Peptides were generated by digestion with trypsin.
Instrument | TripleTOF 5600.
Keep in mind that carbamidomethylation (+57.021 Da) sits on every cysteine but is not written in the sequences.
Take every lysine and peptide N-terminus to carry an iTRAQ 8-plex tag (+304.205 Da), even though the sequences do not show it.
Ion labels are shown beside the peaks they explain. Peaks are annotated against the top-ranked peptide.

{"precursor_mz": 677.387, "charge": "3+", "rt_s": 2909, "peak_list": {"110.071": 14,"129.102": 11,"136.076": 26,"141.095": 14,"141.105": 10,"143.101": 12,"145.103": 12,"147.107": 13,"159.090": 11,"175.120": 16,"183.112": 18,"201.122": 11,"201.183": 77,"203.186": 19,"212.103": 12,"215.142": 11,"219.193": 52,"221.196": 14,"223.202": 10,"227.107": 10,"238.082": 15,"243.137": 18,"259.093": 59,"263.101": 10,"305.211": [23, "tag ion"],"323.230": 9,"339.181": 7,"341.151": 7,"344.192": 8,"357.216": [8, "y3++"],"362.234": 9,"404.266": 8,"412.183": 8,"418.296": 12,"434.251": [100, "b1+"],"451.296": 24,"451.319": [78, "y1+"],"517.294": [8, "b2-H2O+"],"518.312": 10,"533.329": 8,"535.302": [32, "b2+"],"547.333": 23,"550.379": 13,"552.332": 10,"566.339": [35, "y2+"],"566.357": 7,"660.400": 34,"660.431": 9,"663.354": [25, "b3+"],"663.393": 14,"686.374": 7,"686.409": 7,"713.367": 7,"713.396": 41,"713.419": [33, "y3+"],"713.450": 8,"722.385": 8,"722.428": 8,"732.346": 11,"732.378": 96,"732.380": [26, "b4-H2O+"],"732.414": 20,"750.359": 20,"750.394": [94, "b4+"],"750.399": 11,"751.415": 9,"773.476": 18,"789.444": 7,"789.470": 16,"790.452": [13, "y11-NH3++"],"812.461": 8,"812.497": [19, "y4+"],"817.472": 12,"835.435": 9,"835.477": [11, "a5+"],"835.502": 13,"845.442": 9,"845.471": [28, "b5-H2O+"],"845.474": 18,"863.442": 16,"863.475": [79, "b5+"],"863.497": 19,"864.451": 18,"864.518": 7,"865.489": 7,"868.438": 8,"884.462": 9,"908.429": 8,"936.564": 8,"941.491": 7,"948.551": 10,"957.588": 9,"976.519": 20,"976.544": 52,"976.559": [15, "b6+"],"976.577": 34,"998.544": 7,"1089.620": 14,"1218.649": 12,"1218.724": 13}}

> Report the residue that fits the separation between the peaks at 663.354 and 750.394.
The spacing comes out at 87.040. That corresponds to serine (S), residue mass 87.032.

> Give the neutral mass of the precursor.
A neutral mass of 2029.139 Da follows from (m/z − 1.00728) × 3.

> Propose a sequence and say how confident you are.
ETQSLILEVFDK (prob. 99%)

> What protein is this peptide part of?
Synaptotagmin (Ahy_A02g005277, A0A445E687), residues 324 to 335; number of other genes with the same peptide: 1.

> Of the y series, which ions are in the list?
y1, y2, y3 and y4.